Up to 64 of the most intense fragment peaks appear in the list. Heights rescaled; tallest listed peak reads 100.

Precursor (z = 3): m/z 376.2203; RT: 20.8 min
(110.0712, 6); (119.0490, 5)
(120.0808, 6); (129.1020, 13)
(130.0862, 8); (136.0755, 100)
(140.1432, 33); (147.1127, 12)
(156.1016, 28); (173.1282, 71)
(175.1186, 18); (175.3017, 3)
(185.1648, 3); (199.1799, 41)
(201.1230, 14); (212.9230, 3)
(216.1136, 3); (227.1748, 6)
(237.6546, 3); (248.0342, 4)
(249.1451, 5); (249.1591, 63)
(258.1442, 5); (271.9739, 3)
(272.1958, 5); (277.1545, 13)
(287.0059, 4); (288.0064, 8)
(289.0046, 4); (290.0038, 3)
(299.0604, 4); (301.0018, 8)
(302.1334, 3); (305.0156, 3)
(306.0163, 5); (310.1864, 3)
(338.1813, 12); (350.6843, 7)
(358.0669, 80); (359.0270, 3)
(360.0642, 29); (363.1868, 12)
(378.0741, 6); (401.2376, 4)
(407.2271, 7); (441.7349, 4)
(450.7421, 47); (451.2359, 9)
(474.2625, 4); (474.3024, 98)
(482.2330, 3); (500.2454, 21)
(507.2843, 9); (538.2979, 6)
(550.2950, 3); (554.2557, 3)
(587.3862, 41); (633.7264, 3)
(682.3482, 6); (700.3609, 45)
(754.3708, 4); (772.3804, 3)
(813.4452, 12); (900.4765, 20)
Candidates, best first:
* IISIK(+72.02)HSEK: 0.90
PTMs: lactylation on K5; Calculated monoisotopic mass: 1125.6394 Da; Precursor error: -0.3 ppm; Share of listed intensity explained: 29%; Cleavages seen: 7 of 8; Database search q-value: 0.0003; Neutral mass: 1125.639 Da; Order not fixed by the main ion series: S7-E8
Assignments:
110.07 imm. H
129.10 y1-H2O
130.09 y1-NH3
147.11 y1
199.18 a2
227.17 b2
258.14 y2-H2O
350.68 y5²⁺
363.19 y3
401.24 SIK(+72.02) internal
407.23 y6²⁺
441.73 y7-H2O²⁺
450.74 y7²⁺
482.23 y4-H2O
500.25 y4
507.28 y8²⁺
538.30 SIK(+72.02)H internal
554.26 K(+72.02)HSE internal
682.35 y5-H2O
700.36 y5
813.45 y6
900.48 y7

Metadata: The sample was taken from Frankliniella sp. BIOUG14947-G11. Sample details: material: whole insect; extract: anti-lactyllysine immunoaffinity enrichment. Cleavage enzyme: trypsin. The mass spectrometer used was Q Exactive HF, with HCD as the fragmentation method.